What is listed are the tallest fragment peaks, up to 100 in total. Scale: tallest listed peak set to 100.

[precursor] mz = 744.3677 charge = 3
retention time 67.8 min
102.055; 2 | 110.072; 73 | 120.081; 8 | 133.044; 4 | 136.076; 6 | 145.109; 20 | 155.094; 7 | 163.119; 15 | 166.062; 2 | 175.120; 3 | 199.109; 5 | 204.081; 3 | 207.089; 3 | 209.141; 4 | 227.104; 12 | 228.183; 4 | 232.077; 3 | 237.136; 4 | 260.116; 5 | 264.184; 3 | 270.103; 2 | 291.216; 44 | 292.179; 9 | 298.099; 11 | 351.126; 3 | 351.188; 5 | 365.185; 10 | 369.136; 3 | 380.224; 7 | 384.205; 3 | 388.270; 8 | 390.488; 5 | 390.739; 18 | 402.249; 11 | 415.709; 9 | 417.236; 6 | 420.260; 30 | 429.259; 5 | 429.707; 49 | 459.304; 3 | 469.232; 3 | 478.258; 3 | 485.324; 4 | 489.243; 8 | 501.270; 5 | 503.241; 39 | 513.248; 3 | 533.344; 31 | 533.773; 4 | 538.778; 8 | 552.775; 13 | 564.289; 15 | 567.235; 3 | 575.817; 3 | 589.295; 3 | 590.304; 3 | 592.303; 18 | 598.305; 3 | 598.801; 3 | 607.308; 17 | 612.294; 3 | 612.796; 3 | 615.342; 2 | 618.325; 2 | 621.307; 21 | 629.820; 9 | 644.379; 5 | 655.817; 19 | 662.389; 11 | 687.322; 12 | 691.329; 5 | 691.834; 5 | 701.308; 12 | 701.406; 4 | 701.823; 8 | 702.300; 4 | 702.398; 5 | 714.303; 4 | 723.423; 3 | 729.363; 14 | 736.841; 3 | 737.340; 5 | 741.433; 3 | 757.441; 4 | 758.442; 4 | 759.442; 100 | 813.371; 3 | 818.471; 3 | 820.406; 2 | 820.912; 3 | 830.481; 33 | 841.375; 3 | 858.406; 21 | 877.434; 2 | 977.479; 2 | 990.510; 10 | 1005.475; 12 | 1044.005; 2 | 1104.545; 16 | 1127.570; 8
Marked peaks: y(1) +K(+144.10) (291.216) | y(2) +E (420.260) | y(3) +I (533.344) | y(4) +E (662.389) | y(5) +P (759.442) | y(5)^2 (380.224) | y(6) +A (830.481) | y(7) +C(+57.02) (990.510) | y(8) +H (1127.570) | y(8)^2 (564.289) | y(12)^2 (820.406) | y(13)^2 +N (877.434) | b(1) +(+144.10)-F (292.179) | b(2) +W (478.258) | b(3) +N (592.303) | b(4) +H (729.363) | b(4)^2 (365.185) | b(5) +E (858.406) | b(5)^2 (429.707) | b(6) +F (1005.475) | b(6)^2 (503.241) | b(7) +V (1104.545) | b(7)^2 (552.775) | b(8)^2 +H (621.307) | b(10)^2 +C(+57.02)A (736.841) | y(2)-H2O (402.249) | y(4)-H2O (644.379) | y(5)-H2O (741.433) | b(5)-NH3 (841.375) | b(8)-H2O^2 (612.294) | b(8)-NH3^2 (612.796) | a(1) (264.184) | a(6) (977.479) | internal PE-CO (199.109) | internal C(+57.02)A-CO (204.081) | internal VH-CO (209.141) | internal PE (227.104) | internal C(+57.02)A (232.077) | internal VH (237.136) | internal HC(+57.02)-CO (270.103) | internal HC(+57.02) (298.099) | internal HC(+57.02)A (369.136) | internal FVH (384.205) | internal PEIE (469.232) | internal HEFV (513.248) | internal WNHE (567.235) | Imm-E (102.055) | Imm-H (110.072) | Imm-F (120.081) | Imm-C(cam) (133.044) | cleaved tag (145.109) | b(10)^2 M+1 (737.340) | y(12)^2 M+1 (820.912)
First choice: (+144.10)-FWNHEFVHC(+57.02)APEIEK(+144.10) (99%)
Elemental formula: C98[13C]6H147N25[15N]2O26S | Calculated mass: 2230.0873 Da | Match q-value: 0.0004 | Protein: CCR4-NOT transcription complex subunit 1 (CNOT1, A5YKK6) | Position in protein: 2337-2351 | Protein's organism: Homo sapiens | Neutral mass: 2230.081 Da | Residues whose order the peaks leave open: none

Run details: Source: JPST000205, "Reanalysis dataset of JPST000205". The sample originates from Homo sapiens. Experimental condition: strain: HCT116; material: cells; health: colorectal cancer; itraq mix: metastatic clone (116, 117) vs non-metastatic parent clone (114, 115). Peptides were generated by digestion with trypsin. Which instrument? LTQ Orbitrap Velos.